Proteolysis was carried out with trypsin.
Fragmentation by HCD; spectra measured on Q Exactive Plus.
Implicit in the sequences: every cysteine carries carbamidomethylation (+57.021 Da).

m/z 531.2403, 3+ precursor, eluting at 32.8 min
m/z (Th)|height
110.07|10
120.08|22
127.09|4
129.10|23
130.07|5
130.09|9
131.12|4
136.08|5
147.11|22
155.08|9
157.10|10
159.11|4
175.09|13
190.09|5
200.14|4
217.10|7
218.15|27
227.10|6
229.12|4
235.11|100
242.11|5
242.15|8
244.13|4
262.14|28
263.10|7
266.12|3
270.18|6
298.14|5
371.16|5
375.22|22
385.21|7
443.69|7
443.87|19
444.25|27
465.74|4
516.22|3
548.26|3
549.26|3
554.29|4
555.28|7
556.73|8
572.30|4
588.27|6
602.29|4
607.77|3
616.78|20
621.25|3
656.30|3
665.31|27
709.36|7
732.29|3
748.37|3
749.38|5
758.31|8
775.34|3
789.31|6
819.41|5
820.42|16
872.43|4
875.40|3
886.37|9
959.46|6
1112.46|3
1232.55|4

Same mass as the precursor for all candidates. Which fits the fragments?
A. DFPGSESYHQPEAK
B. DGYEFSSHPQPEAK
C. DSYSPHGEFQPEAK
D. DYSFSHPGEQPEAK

Candidate A: DFPGSESYHQPEAK. Match counts for b and y ions: 12 for A, 4 for B, 4 for C and 4 for D.

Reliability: 99%
Annotated peaks:
147.11  y1
218.15  y2
444.25  y4
572.30  y5
709.36  y6
872.43  y7
959.46  y8
588.27  y10^2
1232.55  y11
616.78  y11^2
665.31  y12^2
443.87  y12^3
263.10  b2
129.10  y1-H2O
130.09  y1-NH3
200.14  y2-H2O
554.29  y5-H2O
555.28  y5-NH3
607.77  y11-H2O^2
656.30  y12-H2O^2
235.11  a2
127.09  internal-PG-CO
155.08  internal-PG
227.10  internal-PE
242.11  internal-PGS
266.12  internal-HQ
298.14  internal-PEA
371.16  internal-PGSE
516.22  internal-SYHQ
621.25  internal-PGSESY
110.07  immonium H
120.08  immonium F
136.08  immonium Y